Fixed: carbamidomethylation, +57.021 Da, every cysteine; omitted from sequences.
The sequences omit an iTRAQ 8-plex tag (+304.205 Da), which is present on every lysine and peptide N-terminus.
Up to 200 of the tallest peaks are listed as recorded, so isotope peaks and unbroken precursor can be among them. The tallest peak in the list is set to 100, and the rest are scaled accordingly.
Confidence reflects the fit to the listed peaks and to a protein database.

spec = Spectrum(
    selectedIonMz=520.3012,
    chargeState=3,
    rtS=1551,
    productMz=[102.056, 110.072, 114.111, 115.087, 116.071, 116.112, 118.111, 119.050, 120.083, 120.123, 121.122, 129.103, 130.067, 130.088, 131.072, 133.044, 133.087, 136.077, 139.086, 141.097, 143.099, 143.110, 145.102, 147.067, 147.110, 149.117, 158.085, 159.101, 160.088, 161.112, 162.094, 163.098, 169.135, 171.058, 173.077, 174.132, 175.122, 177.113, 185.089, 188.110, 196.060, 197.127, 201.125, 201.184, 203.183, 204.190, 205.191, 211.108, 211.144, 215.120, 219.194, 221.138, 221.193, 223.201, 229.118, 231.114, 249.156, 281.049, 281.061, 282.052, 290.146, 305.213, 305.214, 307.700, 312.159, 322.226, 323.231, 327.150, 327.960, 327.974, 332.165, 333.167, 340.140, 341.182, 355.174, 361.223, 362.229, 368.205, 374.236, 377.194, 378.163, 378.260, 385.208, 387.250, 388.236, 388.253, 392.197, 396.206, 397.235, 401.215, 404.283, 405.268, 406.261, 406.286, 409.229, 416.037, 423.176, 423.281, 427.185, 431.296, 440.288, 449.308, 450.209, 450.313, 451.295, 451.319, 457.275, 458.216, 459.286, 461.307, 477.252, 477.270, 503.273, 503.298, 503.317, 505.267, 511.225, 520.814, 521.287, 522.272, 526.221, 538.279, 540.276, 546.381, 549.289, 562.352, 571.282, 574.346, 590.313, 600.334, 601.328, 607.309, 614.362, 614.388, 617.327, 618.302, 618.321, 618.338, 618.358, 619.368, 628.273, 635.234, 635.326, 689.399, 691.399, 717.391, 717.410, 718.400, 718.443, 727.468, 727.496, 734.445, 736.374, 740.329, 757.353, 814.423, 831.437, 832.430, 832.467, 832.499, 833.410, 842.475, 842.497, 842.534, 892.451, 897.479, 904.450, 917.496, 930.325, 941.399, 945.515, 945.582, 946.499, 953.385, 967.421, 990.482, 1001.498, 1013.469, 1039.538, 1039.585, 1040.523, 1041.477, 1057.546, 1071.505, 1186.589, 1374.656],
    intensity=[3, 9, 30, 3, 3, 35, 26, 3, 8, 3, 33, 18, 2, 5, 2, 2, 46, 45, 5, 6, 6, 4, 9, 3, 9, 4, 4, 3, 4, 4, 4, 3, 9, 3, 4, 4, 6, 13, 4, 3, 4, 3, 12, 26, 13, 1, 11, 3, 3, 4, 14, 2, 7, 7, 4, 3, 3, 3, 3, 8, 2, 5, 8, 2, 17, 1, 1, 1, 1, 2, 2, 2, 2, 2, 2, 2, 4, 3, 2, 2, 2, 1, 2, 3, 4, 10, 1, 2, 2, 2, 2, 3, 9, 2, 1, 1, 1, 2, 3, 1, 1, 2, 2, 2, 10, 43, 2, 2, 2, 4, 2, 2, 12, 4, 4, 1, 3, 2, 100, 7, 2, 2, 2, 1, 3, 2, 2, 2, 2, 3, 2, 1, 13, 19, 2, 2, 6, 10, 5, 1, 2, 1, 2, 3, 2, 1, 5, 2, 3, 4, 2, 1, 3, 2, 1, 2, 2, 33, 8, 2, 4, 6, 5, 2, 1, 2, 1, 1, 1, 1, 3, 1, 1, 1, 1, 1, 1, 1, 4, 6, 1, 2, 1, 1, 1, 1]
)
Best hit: TDPVDIYK (confidence 0.99)
Mods: only the fixed ones
Chemical formula: C57[13C]14H115N15[15N]2O21
Monoisotopic mass: 1557.8864 Da
Precursor error: -3.0 ppm
Bonds covered: 6 of 7
Organism: Felis catus
Measured neutral mass: 1557.882 Da
Order not fixed by the main ion series: D2-P3
Peak identities: 136.077 -> imm. Y, 451.319 -> y_1, 116.112 -> reporter, 121.122 -> reporter, 832.430 -> b_5, 114.111 -> reporter, 118.111 -> reporter, 614.388 -> y_2, 312.159 -> int(DPV), 503.273 -> b_2-H2O, 618.338 -> b_3, 406.261 -> b_1, 305.213 -> cleaved tag, 842.497 -> y_4, 717.410 -> b_4, 727.468 -> y_3, 427.185 -> int(DPVD), 945.515 -> b_6, 600.334 -> b_3-H2O, 120.123 -> reporter, 307.700 -> y_2++, 814.423 -> b_5-H2O, 378.260 -> a_1

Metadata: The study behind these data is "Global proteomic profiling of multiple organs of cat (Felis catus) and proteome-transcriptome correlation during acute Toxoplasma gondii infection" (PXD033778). Sample species: Felis catus. Digestion: trypsin. MS/MS acquired on TripleTOF 5600.